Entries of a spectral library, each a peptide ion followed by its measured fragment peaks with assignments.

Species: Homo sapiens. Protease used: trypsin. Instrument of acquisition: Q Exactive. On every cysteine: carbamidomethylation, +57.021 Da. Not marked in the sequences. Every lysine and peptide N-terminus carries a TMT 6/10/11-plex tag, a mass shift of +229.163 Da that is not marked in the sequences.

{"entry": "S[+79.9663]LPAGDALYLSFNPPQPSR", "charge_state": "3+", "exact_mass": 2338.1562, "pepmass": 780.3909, "moz": [119.048, 120.080, 133.042, 136.075, 154.085, 155.081, 167.081, 173.149, 175.118, 176.159, 190.053, 226.118, 230.169, 249.159, 252.062, 262.084, 299.190, 304.155, 323.170, 340.160, 341.186, 342.176, 359.201, 376.274, 412.274, 472.296, 473.256, 483.238, 489.358, 530.349, 543.333, 561.315, 572.321, 584.312, 587.298, 589.321, 618.402, 625.311, 656.418, 664.340, 681.365, 685.406, 687.388, 688.389, 723.287, 752.411, 768.443, 786.455, 795.406, 801.474, 823.449, 835.445, 850.386, 921.423, 933.521, 936.533, 942.477, 982.521, 983.531, 1029.504, 1034.505, 1063.440, 1142.596, 1149.616], "intensity": [8, 58, 11, 100, 7, 7, 7, 7, 11, 7, 7, 15, 47, 7, 21, 7, 9, 8, 8, 11, 9, 10, 13, 64, 27, 9, 8, 8, 39, 10, 21, 8, 13, 13, 7, 9, 16, 8, 8, 8, 39, 8, 8, 9, 17, 12, 7, 14, 11, 8, 10, 13, 30, 32, 10, 10, 10, 7, 12, 16, 13, 7, 10, 6], "assignment": ["", "immonium F", "", "immonium Y", "", "", "", "", "y(1)", "", "", "int(PQ)", "cleaved tag", "", "", "", "", "", "int(PPQ)", "", "y(6)(2+)", "y(3)-NH3", "y(3)", "", "b(2)-H3PO4", "", "", "", "", "", "", "", "", "y(5)", "", "", "", "", "", "y(6)-NH3", "y(6)", "", "", "", "", "b(6)-H3PO4", "", "", "y(7)", "", "b(7)-H3PO4", "", "b(6)", "b(7)", "", "b(8)-H3PO4", "y(8)", "", "", "y(9)", "b(8)", "", "y(10)", ""]}
Assignment confidence: almost certain